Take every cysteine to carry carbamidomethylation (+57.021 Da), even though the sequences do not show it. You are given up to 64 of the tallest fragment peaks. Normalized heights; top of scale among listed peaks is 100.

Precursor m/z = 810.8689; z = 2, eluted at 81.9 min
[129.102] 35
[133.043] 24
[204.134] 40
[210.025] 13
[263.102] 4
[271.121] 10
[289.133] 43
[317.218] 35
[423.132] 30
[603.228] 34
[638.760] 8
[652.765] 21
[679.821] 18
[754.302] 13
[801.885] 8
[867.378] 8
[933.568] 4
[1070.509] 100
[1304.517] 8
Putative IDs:
#1 FDCKPCEMHVIGK: 0.99
Mods: only the fixed ones
Precursor error: -1.6 ppm
Intensity explained: 89%
Bonds covered: 6 of 12
Residues whose order the peaks leave open: F1-D2, P5-H9, G12-K13
Peak annotations:
mz,ion
204.134,y2
317.218,y3
1070.509,y9
679.821,y11++
263.102,b2
423.132,b3
603.228,b9++
1304.517,b10
652.765,b10++
129.102,y1-H2O
289.133,internal-CK
754.302,internal-PCEMHV
133.043,imm C(cam)

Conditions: Derived from Pseudomonas putida KT2440. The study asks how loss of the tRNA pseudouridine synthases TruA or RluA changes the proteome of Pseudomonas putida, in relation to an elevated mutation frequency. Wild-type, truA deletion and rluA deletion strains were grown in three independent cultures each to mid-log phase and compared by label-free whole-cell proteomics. Sample details: strain: PaW85 (KT2440 isogenic); material: whole cells; genotype: wild type; medium: M9 glucose + casamino acids; time: mid-log phase. Digest: trypsin. Measurements were performed with LTQ Orbitrap XL as the instrument.